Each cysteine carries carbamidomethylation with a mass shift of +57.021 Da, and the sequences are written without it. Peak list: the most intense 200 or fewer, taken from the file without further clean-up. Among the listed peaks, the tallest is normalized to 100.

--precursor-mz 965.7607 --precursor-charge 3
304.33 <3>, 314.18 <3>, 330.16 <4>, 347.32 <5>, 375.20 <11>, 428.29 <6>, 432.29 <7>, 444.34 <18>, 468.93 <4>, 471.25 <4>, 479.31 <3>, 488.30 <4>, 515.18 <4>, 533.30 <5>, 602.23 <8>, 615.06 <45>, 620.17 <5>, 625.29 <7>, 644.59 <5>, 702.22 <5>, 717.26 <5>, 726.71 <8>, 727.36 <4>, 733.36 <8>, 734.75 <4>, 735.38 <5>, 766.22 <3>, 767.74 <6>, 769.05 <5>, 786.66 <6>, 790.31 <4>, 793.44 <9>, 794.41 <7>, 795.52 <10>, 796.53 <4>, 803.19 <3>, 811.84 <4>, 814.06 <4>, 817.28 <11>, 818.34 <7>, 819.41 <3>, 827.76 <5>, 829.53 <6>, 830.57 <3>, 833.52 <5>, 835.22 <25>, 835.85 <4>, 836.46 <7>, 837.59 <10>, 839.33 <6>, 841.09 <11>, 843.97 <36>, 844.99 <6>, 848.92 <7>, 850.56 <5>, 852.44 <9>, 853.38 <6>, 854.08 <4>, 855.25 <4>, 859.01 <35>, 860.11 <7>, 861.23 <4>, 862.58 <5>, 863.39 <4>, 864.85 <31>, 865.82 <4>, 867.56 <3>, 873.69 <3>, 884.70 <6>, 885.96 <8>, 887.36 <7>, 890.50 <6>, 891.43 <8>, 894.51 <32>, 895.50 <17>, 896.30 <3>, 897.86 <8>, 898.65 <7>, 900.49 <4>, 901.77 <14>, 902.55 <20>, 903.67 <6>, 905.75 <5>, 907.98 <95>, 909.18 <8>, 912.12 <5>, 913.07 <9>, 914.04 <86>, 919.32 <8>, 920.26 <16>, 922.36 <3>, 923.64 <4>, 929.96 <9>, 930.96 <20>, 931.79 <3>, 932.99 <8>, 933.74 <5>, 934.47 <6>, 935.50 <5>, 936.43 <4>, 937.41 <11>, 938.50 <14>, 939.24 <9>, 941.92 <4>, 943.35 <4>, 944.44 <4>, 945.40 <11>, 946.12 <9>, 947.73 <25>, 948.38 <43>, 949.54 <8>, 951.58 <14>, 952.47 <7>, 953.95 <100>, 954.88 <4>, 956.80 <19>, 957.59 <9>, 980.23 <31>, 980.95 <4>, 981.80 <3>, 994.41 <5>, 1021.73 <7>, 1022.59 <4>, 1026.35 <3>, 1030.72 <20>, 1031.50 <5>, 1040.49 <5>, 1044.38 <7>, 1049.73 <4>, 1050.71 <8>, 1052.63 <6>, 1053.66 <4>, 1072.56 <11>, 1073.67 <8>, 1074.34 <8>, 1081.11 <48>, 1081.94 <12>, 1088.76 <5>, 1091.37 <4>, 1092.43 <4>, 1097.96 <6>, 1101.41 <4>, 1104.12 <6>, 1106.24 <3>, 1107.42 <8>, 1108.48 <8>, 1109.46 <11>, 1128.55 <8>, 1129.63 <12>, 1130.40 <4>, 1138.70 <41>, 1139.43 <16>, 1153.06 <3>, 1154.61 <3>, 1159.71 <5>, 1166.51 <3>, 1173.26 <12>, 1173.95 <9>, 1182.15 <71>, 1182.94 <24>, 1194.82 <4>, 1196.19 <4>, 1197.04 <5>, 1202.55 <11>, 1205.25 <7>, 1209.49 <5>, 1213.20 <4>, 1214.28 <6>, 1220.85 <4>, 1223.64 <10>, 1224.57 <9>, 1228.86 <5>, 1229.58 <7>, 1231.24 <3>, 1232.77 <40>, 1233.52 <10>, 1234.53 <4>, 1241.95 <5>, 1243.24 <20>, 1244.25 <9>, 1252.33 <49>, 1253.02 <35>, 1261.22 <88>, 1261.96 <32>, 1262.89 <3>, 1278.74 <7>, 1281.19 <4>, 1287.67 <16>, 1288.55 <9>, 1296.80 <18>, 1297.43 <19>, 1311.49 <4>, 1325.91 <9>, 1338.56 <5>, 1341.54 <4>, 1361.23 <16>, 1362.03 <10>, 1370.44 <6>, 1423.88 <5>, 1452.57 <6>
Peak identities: 733.36 is y7, 1109.46 is y10 +CTD, 1452.57 is y13 +PMD, 795.52 is y14++ +H, 843.97 is y15++ +P, 894.51 is y16++ +T, 951.58 is y17++ +N, 980.23 is y18++ +G, 1030.72 is y19++ +T, 1081.11 is y20++ +T, 1138.70 is y21++ +D, 1182.15 is y22++ +S, 1232.77 is y23++ +T, 1261.22 is y24++ +G, 1296.80 is y25++ +A, 864.85 is y25+++, 914.04 is y26+++ +F, 375.20 is b4, 432.29 is b5 +G, 533.30 is b6 +T, 735.38 is b8 +SD, 937.41 is b10 +TT, 994.41 is b11 +G, 1108.48 is b12 +N, 1209.49 is b13 +T, 1261.96 is b24++, 1325.91 is b26++ +GA, 602.23 is b7-H2O, 919.32 is b10-H2O, 1361.23 is b27++ or y26-H2O++
Suggested sequence: GVFAGTSDTTGNTPHPMDCTDM[Oxidation]VIGAAR [very high]
Molecular formula: C118H187N35O44S3
Precursor mass error: -1.1 ppm
Cleavages seen: 18 of 27

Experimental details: Material from Magallana gigas was analysed. Experimental condition: material: gill mitochondria; extract: phosphoprotein-enriched mitochondrial proteins. Digestion protease: trypsin. The fragment scans are low resolution (about ±0.5 m/z).